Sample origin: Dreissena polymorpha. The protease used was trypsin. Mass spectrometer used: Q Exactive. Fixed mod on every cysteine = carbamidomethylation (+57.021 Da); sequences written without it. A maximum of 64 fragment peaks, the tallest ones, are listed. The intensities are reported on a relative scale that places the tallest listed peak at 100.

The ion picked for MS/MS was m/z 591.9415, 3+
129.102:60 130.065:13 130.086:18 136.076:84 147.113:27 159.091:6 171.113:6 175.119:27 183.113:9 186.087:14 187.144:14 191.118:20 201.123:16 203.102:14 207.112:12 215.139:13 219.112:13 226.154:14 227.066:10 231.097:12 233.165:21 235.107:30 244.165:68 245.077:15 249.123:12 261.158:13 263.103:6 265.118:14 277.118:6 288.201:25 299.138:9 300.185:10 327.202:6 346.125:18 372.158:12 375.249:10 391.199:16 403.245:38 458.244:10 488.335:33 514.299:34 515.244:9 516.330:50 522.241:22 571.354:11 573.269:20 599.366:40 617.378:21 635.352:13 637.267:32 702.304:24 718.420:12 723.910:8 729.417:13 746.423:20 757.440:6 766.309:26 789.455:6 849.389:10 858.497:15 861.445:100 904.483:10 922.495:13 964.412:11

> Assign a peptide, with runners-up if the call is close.
RVFITEDFEDMM(+15.99)PK
Estimated probability: 0.85
Next best: RVFITEDFEDM(+15.99)MPK 0.05

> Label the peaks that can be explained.
129.102 y(1)-H2O | 130.086 y(1)-NH3 | 147.113 y(1) | 226.154 y(2)-H2O | 244.165 y(2) | 300.185 b(5)-H2O++ | 327.202 y(3)-CH4SO | 346.125 internal TED | 375.249 a(3) | 391.199 y(3) | 403.245 b(3) | 458.244 y(4)-CH4SO | 488.335 a(4) | 516.330 b(4) | 522.241 y(4) | 573.269 y(5)-CH4SO | 599.366 b(5)-H2O | 617.378 b(5) | 637.267 y(5) | 718.420 a(6) | 746.423 b(6) | 766.309 y(6) | 861.445 b(7) | 964.412 y(8)-CH4SO